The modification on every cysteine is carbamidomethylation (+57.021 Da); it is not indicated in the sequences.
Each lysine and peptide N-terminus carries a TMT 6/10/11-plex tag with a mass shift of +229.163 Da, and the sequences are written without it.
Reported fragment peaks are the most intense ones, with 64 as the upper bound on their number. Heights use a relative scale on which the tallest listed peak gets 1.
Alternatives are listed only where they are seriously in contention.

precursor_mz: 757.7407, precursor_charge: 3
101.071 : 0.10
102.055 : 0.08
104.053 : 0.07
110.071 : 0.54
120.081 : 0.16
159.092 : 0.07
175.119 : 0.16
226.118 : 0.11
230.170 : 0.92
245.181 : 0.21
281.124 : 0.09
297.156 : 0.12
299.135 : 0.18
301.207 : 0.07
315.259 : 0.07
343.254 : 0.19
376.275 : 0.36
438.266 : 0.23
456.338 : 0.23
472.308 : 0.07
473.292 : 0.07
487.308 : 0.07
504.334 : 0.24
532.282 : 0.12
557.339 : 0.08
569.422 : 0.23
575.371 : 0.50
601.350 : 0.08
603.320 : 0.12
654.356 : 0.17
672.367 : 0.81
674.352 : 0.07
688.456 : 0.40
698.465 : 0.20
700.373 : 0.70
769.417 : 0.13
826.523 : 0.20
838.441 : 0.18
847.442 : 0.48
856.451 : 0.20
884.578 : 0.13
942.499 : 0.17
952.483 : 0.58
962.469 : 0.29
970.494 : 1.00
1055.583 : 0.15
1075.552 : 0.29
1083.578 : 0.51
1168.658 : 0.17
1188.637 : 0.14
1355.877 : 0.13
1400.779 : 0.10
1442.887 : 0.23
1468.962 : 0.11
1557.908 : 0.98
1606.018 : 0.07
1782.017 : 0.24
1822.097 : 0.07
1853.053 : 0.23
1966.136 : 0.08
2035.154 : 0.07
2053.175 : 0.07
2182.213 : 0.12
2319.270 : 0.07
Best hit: AHFSPSNIILDFPAAGSAAR (firm)
PTMs: only the fixed ones
Chemical formula: C100[13C]4H160N27[15N]O29
Monoisotopic mass: 2270.2011 Da
Precursor error: -0.3 ppm
Backbone bonds with an ion: 14 of 19
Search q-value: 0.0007
Protein's organism: Homo sapiens
Measured neutral mass: 2270.200 Da
Order not fixed by the main ion series: F3-S4, A15-A19
Peak identities: b7 at 970.494 | intact tag at 230.170 | b4 at 672.367 | y8 at 700.373 | b7-H2O at 952.483 | Imm-H at 110.071 | b8 at 1083.578 | y9 at 847.442 | y10 at 962.469 | y11 at 1075.552 | b2 at 438.266 | b6 at 856.451 | int PSN at 299.135 | b6-H2O at 838.441 | b4-H2O at 654.356 | a7 at 942.499 | Imm-F at 120.081 | y1 at 175.119 | a8 at 1055.583 | y12 at 1188.637 | b5 at 769.417 | y7 at 603.320 | y6 at 532.282 | int PAAG at 297.156 | int PSN-H2O at 281.124 | a3 at 557.339 | b1 at 301.207

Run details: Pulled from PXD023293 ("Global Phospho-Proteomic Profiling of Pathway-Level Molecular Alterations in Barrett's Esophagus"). Sample source (organism): Homo sapiens. Sample details: material: esophageal biopsy; multiplexed: Barrett's esophagus, paired adjacent normal and non-Barrett's control biopsies. Digestion: trypsin. For these measurements the instrument was Q Exactive HF-X. Fragment m/z values are singly charged equivalents where a charge could be assigned, and as recorded otherwise.